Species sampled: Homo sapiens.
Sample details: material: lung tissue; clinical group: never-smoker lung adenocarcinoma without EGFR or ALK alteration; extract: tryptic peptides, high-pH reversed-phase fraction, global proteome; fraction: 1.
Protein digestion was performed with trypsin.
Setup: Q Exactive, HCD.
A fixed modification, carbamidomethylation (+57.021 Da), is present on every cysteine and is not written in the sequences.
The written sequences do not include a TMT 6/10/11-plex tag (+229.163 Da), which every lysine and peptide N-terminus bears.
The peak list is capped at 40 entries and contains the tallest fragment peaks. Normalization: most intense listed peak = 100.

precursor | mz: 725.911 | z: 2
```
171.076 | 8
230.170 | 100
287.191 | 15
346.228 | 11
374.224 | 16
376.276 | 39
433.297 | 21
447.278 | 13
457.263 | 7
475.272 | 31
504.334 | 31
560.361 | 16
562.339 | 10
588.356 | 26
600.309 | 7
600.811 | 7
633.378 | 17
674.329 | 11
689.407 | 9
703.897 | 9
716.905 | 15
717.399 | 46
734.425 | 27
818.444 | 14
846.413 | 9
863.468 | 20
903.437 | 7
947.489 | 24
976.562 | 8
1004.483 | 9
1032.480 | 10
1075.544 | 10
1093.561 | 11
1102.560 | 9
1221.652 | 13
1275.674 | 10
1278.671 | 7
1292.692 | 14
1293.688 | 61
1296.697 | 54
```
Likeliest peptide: GSTIETEQK, probability 99%
Modifications: only the fixed ones; Share of listed intensity explained: 62%; Organism: Homo sapiens; Measured neutral mass: 1449.807 Da
Fragment assignments:
whole tag 230.170
b1 287.191
a2 346.228
b2 374.224
y1 376.276
a3 447.278
b3-H2O 457.263
b3 475.272
y2 504.334
a4 560.361
b4 588.356
y3 633.378
a5 689.407
precursor-H2O++ 716.905
b5 717.399
y4 734.425
b6 818.444
y5 863.468
b7 947.489
b8 1075.544